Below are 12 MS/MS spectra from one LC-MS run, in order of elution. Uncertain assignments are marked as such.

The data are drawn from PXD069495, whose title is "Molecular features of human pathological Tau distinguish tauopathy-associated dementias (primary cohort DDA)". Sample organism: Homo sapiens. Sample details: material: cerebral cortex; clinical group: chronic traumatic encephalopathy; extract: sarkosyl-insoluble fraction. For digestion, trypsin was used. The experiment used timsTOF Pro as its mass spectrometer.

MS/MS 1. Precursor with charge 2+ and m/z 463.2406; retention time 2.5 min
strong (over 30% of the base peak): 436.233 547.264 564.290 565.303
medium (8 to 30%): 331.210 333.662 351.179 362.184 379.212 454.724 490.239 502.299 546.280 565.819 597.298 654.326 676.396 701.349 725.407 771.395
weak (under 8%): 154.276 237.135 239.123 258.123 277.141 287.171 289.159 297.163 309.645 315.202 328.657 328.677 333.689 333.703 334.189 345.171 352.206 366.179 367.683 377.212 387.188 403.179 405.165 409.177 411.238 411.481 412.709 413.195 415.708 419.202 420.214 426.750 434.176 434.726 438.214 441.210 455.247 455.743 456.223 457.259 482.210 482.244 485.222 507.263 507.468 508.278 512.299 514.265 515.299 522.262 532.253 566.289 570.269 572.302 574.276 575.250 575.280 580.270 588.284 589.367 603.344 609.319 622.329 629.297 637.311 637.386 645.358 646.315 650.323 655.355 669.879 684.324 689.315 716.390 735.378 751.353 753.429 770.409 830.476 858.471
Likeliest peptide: [Glu->pyro-Glu]-EIHQFNR
Estimated probability: 60%
Annotation: y2 = 289.159 | y3 = 436.233 | y4 = 564.290 | y5 = 701.349 | y5(2+) = 351.179 | b3 = 362.184 | b4 = 490.239 | b5 = 637.311 | b6 = 751.353 | y3-NH3 = 419.202 | y4-H2O = 546.280 | y4-NH3 = 547.264 | y5-NH3 = 684.324 | a3 = 334.189 | a5 = 609.319 | parent-NH3(2+) = 454.724 | int IHQ = 379.212 | int HQF = 413.195

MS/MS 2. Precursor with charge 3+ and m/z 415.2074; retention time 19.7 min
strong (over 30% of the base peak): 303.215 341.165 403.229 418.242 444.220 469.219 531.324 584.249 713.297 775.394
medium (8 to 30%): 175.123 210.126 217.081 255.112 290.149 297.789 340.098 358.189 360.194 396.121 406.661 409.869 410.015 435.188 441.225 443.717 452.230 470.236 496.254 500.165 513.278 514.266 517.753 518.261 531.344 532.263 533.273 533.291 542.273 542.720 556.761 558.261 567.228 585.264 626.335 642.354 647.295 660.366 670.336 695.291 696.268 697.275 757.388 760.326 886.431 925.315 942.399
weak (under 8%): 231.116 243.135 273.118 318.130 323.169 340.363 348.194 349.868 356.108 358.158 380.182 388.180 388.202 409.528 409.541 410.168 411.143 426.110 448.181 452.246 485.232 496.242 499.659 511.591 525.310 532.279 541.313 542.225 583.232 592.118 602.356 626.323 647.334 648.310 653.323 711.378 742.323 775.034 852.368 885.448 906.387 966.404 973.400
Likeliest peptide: unknown

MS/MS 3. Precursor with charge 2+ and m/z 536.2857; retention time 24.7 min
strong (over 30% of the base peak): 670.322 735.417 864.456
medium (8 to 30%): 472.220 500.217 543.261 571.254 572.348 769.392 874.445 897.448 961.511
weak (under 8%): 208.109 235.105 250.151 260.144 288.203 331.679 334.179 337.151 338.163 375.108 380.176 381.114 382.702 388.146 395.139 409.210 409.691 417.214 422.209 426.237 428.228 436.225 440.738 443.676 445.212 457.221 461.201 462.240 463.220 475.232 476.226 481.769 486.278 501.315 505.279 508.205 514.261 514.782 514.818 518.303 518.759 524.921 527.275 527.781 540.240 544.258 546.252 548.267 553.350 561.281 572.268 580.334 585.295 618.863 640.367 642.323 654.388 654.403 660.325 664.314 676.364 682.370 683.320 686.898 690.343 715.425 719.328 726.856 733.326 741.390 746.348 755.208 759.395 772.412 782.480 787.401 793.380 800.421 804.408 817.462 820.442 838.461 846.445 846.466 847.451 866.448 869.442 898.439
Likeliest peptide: no confident match

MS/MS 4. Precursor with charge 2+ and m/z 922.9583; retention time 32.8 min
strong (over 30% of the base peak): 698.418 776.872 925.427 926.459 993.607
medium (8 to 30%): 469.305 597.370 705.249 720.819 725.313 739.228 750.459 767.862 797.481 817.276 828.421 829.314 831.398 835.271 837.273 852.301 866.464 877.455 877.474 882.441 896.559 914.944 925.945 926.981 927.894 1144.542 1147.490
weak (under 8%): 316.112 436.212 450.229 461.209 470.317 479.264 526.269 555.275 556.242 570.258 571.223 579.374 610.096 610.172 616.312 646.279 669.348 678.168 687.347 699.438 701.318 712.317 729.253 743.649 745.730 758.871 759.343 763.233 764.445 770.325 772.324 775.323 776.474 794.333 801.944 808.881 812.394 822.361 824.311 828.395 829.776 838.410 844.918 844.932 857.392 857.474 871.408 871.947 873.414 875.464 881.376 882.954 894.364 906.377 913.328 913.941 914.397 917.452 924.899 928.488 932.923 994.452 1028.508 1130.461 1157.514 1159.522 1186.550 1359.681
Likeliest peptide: ELNNTC[Trioxidation]EPVVTQPKPK
Estimated probability: 35%
Annotation: y5 = 597.370 | y6 = 698.418 | y7 = 797.481 | y8 = 896.559 | y9 = 993.607 | b7 = 852.301 | b10 = 1147.490 | b6-H2O = 705.249 | b7-NH3 = 835.271 | b10-NH3 = 1130.461 | a7 = 824.311 | parent-H2O(2+) = 913.941

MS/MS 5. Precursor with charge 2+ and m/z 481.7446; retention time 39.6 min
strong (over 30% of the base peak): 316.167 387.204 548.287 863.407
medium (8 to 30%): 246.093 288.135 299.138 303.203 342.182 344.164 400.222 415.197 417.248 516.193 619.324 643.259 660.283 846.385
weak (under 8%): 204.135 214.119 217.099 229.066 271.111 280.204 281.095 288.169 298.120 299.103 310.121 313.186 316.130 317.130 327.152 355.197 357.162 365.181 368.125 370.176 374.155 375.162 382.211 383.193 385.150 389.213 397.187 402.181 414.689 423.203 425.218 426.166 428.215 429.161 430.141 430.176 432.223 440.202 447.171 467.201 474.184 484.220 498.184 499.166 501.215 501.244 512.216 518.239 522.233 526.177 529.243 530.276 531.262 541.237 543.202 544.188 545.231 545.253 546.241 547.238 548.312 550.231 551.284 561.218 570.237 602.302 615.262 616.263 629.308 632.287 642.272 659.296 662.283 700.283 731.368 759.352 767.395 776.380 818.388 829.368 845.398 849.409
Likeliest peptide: no confident match

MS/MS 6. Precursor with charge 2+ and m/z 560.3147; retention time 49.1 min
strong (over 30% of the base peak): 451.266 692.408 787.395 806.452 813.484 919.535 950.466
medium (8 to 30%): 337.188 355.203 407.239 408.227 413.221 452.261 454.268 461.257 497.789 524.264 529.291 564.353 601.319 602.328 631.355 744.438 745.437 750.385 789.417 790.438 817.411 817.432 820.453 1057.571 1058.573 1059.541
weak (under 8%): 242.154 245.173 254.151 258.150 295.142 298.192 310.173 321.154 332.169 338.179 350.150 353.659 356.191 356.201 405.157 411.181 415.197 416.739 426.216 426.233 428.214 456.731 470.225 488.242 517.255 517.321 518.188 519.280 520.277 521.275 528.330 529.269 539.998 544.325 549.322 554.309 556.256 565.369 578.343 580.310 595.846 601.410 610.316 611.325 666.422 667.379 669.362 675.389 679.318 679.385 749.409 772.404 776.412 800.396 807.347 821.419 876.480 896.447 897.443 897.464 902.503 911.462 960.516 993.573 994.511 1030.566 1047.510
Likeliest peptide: AELNQILYR
Estimated probability: 99%
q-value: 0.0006 | Species: Homo sapiens | Order not shown by the fragments: A1-E2, Y8-R9
Annotation: y2 = 338.179 | y3 = 451.266 | y4 = 564.353 | y5 = 692.408 | y6 = 806.452 | y7 = 919.535 | b4 = 428.214 | b6 = 669.362 | y2-NH3 = 321.154 | y7-NH3 = 902.503 | y8-H2O = 1030.566 | int LNQ = 356.191

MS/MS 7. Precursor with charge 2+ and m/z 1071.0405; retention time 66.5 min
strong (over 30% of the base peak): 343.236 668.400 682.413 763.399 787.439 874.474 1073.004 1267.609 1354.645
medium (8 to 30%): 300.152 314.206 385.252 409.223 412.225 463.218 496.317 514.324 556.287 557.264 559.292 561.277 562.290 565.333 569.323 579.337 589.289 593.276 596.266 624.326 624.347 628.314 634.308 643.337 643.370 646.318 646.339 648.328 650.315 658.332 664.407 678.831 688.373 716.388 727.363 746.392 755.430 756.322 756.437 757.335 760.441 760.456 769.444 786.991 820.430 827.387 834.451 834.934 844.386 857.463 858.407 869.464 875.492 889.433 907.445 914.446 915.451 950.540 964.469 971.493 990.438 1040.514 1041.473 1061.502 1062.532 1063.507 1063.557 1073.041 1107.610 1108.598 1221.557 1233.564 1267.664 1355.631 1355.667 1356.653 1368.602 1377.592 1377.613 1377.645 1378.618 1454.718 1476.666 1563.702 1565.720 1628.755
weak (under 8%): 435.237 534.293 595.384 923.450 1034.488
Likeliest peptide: TLVLSC[Propionamide]VSPDN[Deamidated]ANSPEVPVK
Estimated probability: 70%
Runners-up: TLVLSC[Propionamide]VSPDNAN[Deamidated]SPEVPVK, probability 15%
Species: Homo sapiens
Annotation, assuming the first: y3 = 343.236 | y6 = 668.400 | y7 = 755.430 | y8 = 869.464 | y12 = 1267.609 | y12(2+) = 634.308 | y13 = 1354.645 | y14(2+) = 727.363 | y17(2+) = 914.446 | b3 = 314.206 | b5 = 514.324 | b6 = 688.373 | b7 = 787.439 | b8 = 874.474 | b5-H2O = 496.317 | parent-NH3(2+) = 1062.532

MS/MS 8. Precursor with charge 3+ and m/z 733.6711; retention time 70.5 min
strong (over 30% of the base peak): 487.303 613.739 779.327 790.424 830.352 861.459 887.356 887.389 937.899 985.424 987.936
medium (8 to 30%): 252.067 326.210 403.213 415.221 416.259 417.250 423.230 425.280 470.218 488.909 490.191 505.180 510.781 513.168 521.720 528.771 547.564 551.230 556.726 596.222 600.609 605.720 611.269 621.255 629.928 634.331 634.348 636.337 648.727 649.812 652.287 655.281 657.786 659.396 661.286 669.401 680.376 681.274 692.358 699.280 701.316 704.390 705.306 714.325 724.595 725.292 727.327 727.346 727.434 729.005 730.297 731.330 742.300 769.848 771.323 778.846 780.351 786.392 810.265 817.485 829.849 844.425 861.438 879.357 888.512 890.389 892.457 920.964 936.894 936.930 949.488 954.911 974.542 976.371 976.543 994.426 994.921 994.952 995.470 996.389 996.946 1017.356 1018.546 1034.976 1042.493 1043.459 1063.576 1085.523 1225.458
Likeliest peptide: VIESTQDLGNDLAGVM[Oxidation]ALQR, carrying an iron(III) ion in place of three protons (+52.911 Da) at an undetermined site
Estimated probability: 40%
Annotation: y3 = 416.259 | y4 = 487.303 | y5 = 634.331 | y7 = 790.424 | y8 = 861.459 | y9 = 974.542 | y14(2+) = 771.323 | b11 = 1225.458 | y6-CH4SO = 669.401 | y8-NH3 = 844.425 | y13-NH3(2+) = 705.306

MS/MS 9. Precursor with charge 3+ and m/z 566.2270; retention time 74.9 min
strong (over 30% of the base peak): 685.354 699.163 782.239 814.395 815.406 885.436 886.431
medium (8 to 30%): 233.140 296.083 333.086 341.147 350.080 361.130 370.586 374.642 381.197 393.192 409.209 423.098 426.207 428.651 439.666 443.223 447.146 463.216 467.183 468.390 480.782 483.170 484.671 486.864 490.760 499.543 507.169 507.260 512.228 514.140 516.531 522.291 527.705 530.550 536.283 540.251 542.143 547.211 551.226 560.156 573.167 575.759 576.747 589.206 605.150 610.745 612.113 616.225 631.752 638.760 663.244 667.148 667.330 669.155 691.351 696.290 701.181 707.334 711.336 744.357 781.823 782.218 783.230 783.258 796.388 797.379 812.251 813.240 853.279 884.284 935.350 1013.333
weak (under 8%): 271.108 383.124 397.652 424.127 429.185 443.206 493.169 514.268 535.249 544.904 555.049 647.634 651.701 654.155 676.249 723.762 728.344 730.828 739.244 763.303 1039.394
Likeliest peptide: M[Oxidation]GAPESGLAEYLFDK and an iron(III) ion in place of three protons (+52.911 Da), position not fixed by the fragments
Estimated probability: 30%
Runners-up: MGAP[Oxidation]ESGLAEYLFDK and an iron(III) ion in place of three protons (+52.911 Da), position not fixed by the fragments, probability 10%
Annotation, assuming the first: y3 = 409.209 | y4 = 522.291 | y5 = 685.354 | y6 = 814.395 | y7 = 885.436 | y7(2+) = 443.223 | b7 = 699.163 | b8 = 812.251 | y6-H2O = 796.388 | y6-NH3 = 797.379 | y8-H2O(2+) = 490.760

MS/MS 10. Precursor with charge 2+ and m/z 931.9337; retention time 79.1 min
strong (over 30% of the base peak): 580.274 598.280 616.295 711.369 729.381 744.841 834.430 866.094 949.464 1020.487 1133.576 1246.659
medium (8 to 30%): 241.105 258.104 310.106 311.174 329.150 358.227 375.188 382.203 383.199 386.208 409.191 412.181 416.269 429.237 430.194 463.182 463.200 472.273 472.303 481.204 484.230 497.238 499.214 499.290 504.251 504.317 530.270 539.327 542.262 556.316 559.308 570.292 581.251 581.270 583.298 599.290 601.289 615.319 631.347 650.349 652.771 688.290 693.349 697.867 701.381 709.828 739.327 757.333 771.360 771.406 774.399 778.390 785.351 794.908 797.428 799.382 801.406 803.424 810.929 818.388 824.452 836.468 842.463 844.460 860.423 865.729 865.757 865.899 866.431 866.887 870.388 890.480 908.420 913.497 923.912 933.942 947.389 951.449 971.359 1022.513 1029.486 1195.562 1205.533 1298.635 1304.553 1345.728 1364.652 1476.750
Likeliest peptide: ITVN[Deamidated]GDSSAEAEELANEI
Estimated probability: 55%
Annotation: y3 = 375.188 | y5 = 559.308 | b4 = 429.237 | b6 = 601.289 | b13 = 1304.553 | y7-H2O = 799.382 | b8-H2O = 757.333

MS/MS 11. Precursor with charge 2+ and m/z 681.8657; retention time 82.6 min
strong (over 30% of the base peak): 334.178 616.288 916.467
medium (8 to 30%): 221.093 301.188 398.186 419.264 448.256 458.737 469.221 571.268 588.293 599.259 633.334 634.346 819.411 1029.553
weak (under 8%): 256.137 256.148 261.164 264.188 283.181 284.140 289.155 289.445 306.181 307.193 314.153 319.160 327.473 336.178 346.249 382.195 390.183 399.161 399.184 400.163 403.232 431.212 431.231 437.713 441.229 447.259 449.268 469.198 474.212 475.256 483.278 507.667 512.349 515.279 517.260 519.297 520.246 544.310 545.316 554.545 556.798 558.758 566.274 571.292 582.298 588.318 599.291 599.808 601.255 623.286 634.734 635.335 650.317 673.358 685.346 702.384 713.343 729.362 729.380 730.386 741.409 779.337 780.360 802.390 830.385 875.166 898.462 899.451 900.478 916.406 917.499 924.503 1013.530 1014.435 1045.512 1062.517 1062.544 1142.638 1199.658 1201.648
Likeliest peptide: YGIIPWNAFPGK
Estimated probability: 99%
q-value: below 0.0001 | Species: Homo sapiens | Order not shown by the fragments: P10-K12
Annotation: y3 = 301.188 | y4 = 448.256 | y5 = 519.297 | y6 = 633.334 | y7 = 819.411 | y8 = 916.467 | y8(2+) = 458.737 | y9 = 1029.553 | y9(2+) = 515.279 | y10 = 1142.638 | y11 = 1199.658 | b2 = 221.093 | b3 = 334.178 | b4 = 447.259 | b5 = 544.310 | b6 = 730.386 | b9 = 1062.544 | y4-NH3 = 431.231 | y7-NH3 = 802.390 | y8-NH3 = 899.451 | b9-NH3 = 1045.512 | a3 = 306.181 | a4 = 419.264 | parent-NH3(2+) = 673.358 | int PW = 284.140 | int PWN = 398.186 | int PWNA = 469.221 | int PWNAF = 616.288 | int PWNAFP = 713.343

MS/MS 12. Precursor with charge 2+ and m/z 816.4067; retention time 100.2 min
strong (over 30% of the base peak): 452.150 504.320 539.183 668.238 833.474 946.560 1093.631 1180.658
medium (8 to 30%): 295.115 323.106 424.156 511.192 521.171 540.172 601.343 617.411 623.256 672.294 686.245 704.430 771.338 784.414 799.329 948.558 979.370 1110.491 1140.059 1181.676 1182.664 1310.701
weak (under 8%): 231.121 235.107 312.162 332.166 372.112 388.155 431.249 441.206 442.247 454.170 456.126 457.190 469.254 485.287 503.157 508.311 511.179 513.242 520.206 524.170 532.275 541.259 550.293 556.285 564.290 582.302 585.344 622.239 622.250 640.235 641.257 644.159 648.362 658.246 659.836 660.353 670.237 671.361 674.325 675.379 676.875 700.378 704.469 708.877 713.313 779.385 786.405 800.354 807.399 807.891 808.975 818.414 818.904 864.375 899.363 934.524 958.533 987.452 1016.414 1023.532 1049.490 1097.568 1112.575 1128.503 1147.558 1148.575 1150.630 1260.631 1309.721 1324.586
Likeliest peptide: [Formyl]-MYESFIESLPFLK
Estimated probability: 90%
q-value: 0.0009 | Species: Homo sapiens | Order not shown by the fragments: M1-Y2, P10-K13
Annotation: y4 = 504.320 | y5 = 617.411 | y6 = 704.430 | y7 = 833.474 | y8 = 946.560 | y9 = 1093.631 | y10 = 1180.658 | y11 = 1309.721 | b2 = 323.106 | b3 = 452.150 | b4 = 539.183 | b5 = 686.245 | b6 = 799.329 | b9 = 1128.503 | b4-H2O = 521.171 | b5-H2O = 668.238 | b9-H2O = 1110.491 | a2 = 295.115 | a3 = 424.156 | a6 = 771.338 | parent-H2O(2+) = 807.399 | parent-NH3(2+) = 807.891 | int SF = 235.107